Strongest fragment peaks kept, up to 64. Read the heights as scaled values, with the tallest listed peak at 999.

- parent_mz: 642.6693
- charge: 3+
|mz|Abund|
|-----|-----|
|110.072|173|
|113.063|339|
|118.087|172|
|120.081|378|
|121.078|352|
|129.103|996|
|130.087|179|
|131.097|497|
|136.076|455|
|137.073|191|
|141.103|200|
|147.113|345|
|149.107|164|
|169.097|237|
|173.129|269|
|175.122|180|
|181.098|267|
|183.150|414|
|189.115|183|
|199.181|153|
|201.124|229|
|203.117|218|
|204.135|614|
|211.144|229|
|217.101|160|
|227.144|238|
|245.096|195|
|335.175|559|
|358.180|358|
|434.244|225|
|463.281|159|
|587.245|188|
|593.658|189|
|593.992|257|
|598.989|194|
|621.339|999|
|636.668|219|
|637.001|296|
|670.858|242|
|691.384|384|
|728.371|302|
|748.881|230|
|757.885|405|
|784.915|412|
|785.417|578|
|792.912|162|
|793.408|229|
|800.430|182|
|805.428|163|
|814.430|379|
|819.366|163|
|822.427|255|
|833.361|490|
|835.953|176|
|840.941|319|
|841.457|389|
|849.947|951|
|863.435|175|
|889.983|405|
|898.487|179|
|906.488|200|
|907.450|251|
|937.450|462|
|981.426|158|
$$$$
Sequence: M(ox)PIIDKFKDMGTVVMGK
How sure: 99%
Mods: oxidation on M1
Monoisotopic mass: 1924.9824 Da
Precursor error: +1.9 ppm
Share of listed intensity explained: 49%
Bond coverage: 12 of 16
Measured neutral mass: 1924.986 Da
Annotation: 621.339 -> precursor-CH4SO+++; 129.103 -> y1-H2O+; 204.135 -> y2+; 785.417 -> y14++ 13C; 335.175 -> y3+; 937.450 -> y9+; 784.915 -> y14++; 889.983 -> y16++; 841.457 -> y15++; 691.384 -> y7+; 120.081 -> imm F; 358.180 -> b3+; 147.113 -> y1+; 728.371 -> y13++; 637.001 -> precursor-H2O+++ 13C; 181.098 -> b2-CH4SO+; 593.992 -> y16+++ 13C; 822.427 -> y8+; 670.858 -> y12++; 434.244 -> y4+; 636.668 -> precursor-H2O+++; 245.096 -> b2+; 593.658 -> y16+++; 130.087 -> y1-NH3+; 217.101 -> a2+

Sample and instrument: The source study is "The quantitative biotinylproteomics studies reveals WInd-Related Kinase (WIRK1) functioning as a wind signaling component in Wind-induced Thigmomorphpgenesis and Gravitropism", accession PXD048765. Taxonomy: Arabidopsis thaliana. Conditions of this sample: material: aerial parts; treatment: wind 4 m/s for 5 min; genotype: MKK1-TurboID transgenic. Run on Orbitrap Fusion Lumos.